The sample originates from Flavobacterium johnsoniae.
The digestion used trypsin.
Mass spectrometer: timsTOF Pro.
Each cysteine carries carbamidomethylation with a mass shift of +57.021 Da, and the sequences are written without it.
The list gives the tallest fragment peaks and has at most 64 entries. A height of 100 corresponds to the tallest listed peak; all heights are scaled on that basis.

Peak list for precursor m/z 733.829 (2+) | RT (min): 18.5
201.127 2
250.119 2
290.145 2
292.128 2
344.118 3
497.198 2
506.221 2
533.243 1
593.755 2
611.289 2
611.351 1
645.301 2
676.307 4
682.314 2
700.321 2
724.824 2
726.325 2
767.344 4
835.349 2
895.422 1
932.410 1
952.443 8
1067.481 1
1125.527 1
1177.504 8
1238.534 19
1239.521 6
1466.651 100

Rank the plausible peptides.
DLNGDGKFNTDDR
Confidence in the match: firm
Alternatives: -

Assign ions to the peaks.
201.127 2 a2
250.119 2 none
290.145 2 y2
292.128 2 none
344.118 3 internal NGDG
497.198 2 b5-H2O
506.221 2 y4
533.243 1 none
593.755 2 none
611.289 2 none
611.351 1 none
645.301 2 none
676.307 4 y12++
682.314 2 b7-H2O
700.321 2 b7
724.824 2 precursor-H2O++
726.325 2 none
767.344 4 none
835.349 2 none
895.422 1 y7
932.410 1 none
952.443 8 y8
1067.481 1 y9
1125.527 1 none
1177.504 8 b11
1238.534 19 y11
1239.521 6 none
1466.651 100 precursor

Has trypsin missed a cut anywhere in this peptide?
missed=1; after K7.

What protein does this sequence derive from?
SusC/RagA family TonB-linked outer membrane protein (BKM63_20805, A0A1J7C2A0), residues 849 to 861 (not unique: other genes encoding it, 1).

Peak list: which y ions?
y2, y4, y7, y8, y9, y11 and y12.